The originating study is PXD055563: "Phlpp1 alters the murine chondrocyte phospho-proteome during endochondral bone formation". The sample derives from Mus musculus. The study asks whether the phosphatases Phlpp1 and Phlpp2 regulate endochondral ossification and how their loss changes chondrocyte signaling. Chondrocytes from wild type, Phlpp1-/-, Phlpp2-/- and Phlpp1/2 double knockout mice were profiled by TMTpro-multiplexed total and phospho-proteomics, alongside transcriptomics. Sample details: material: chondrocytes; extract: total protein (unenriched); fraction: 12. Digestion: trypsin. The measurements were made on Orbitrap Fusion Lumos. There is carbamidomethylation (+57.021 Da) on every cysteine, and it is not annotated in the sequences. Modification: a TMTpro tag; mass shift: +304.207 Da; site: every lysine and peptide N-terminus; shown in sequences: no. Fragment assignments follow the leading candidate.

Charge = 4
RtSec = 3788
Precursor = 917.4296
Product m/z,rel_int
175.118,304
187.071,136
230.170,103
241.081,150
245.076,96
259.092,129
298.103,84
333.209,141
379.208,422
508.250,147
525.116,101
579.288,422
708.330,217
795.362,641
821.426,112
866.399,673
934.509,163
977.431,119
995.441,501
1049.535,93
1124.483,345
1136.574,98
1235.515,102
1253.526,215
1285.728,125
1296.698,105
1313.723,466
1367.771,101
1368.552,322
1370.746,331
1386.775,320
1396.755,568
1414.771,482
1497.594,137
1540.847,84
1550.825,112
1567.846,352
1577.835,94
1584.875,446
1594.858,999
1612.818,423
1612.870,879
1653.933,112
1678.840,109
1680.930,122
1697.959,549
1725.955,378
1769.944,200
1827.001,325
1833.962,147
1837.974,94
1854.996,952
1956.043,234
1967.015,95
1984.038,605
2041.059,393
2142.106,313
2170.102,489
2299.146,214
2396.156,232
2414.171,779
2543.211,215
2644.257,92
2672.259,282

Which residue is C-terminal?
Arginine, i.e. R.

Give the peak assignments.
1594.858 b13-H2O, 1854.996 b15, 1612.870 b13, 2414.171 b20, 866.399 y8, 795.362 y7, 1984.038 b16, 1396.755 b11-H2O, 1697.959 a14, 995.441 y9, 2170.102 b18, 1414.771 b11, 1313.723 b10, 1584.875 a13, 579.288 y5, 379.208 y3, 2041.059 b17, 1725.955 b14, 1124.483 y10, 1827.001 a15, 1368.552 y12, 1386.775 a11, 2142.106 a18, 175.118 y1, 2672.259 b22, 1956.043 a16, 2396.156 b20-H2O, 708.330 y6, 2543.211 b21, 1253.526 y11, 2299.146 b19, 241.081 int(EE-H2O), 508.250 y4, 1497.594 y13, 187.071 int(GE), 259.092 int(EE), 1285.728 a10, 977.431 y9-H2O, 1296.698 b10-NH3, 1235.515 y11-H2O, 245.076 int(ED), 1967.015 b16-NH3, 1837.974 b15-NH3, 2644.257 a22

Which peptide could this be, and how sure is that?
1. RRPGASPTGETPTIEEGEEDEEEASEAEGFR | 99%

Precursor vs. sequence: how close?
Calculated m/z: 917.4295; error: +0.1 ppm.

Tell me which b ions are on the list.
b10, b11, b13, b14, b15, b16, b17, b18, b19, b20, b21 and b22.

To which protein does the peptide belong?
Anion exchange protein 2 (Slc4a2, P13808), residues 107 to 137.